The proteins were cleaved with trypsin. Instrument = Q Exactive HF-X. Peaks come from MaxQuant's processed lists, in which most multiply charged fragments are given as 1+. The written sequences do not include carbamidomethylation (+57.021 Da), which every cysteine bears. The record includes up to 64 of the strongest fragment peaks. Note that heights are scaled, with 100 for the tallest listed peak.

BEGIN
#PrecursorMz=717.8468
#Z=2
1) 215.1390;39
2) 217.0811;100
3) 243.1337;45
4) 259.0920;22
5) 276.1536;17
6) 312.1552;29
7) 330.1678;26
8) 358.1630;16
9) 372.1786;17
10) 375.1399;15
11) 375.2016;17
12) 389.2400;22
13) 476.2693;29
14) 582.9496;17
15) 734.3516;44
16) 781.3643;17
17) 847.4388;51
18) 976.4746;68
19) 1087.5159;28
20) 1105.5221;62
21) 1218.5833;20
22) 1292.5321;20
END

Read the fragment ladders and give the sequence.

Neutral precursor mass: 1433.679 Da, from m/z 717.8468 at charge 2+.

The y ladder begins at 19.018 (water plus a proton) and is read from the C-terminus:
y2 276.1536: +257.1358 = maybe A + W, or E + K, or R + T; order not shown
y3 389.2400: +113.0864 = L/I
y4 476.2693: +87.0293 = S
y6 734.3516: +258.0823 = tentatively E + E
y7 847.4388: +113.0872 = L/I
y8 976.4746: +129.0358 = E
y9 1105.5221: +129.0475 = E
Intact peptide (MH+) less the final y ion: 329.16 = an unread stretch

Take a proton (1.007) as the start and read the b series from the N-terminus:
b2 217.0811: +216.0738 = maybe D + T, or E + S; order not shown
b3 330.1678: +113.0867 = L/I

These singly charged ions give only part of the sequence: [gap 216.0738]LEEL[gap 258.0823]SL[gap 257.1358]. Leu and Ile weigh the same, so both are written L.

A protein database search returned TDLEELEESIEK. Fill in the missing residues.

Gap 216.0738 -> TD (216.075)
Gap 258.0823 -> EE (258.085)
Gap 257.1358 -> EK (257.138)
Peptide mass: 1433.677 Da (calculated).

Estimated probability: 99%
Marked peaks: 276.15 is y2, 389.24 is y3, 476.27 is y4, 734.35 is y6, 847.44 is y7, 976.47 is y8, 1105.52 is y9, 217.08 is b2, 330.17 is b3, 1087.52 is y9-18, 312.16 is b3-18, 215.14 is LE-28 internal, 243.13 is LE internal, 259.09 is EE internal